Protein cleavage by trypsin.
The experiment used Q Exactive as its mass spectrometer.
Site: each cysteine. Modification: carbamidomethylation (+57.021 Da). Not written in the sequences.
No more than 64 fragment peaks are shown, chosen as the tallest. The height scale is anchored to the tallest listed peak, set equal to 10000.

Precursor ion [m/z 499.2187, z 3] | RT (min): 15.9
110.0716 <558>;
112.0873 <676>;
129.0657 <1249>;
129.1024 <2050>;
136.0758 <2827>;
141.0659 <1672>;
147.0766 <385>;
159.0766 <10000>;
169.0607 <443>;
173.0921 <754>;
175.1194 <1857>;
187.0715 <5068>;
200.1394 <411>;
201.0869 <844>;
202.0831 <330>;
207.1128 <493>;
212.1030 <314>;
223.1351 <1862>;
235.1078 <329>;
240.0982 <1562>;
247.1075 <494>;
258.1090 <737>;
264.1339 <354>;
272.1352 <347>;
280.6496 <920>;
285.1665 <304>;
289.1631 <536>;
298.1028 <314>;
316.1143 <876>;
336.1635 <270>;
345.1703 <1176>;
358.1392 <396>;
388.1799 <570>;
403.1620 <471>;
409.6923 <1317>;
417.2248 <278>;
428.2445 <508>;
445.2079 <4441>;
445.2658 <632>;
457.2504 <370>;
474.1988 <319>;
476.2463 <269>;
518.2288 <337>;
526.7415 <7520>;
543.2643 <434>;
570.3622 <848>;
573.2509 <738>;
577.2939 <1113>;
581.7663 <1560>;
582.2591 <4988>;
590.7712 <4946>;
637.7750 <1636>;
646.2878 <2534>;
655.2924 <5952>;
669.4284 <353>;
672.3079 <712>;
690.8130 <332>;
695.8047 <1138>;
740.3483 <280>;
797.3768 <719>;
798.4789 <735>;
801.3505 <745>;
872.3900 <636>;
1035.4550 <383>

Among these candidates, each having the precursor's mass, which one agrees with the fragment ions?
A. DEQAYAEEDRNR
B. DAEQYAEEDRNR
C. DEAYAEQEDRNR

Candidate B: DAEQYAEEDRNR. Looking at matched b and y ions, we get 10 for A, 14 for B and 9 for C.

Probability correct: 99%
Fragment matches:
y1+ +R 175.1194
y2+ +N 289.1631
y3+ +R 445.2658
y3++ 223.1351
y4++ +D 280.6496
y5++ +E 345.1703
y6++ +E 409.6923
y7++ +A 445.2079
y8++ +Y 526.7415
y9++ +Q 590.7712
y10++ +E 655.2924
y11++ +A 690.8130
b2+ +DA 187.0715
b3+ +E 316.1143
y2-NH3+ 272.1352
y4-NH3+ 543.2643
y5-NH3+ 672.3079
y5-H2O++ 336.1635
y6-NH3+ 801.3505
y7-NH3+ 872.3900
y8-NH3+ 1035.4550
y8-NH3++ 518.2288
y9-H2O++ 581.7663
y9-NH3++ 582.2591
y10-H2O++ 646.2878
b2-H2O+ 169.0607
b3-H2O+ 298.1028
a2+ 159.0766
internal AE-CO 173.0921
internal AE 201.0869
internal YA-CO 207.1128
internal YA 235.1078
internal EQ-H2O 240.0982
internal EQ 258.1090
R-NH3 immonium 112.0873
Y immonium 136.0758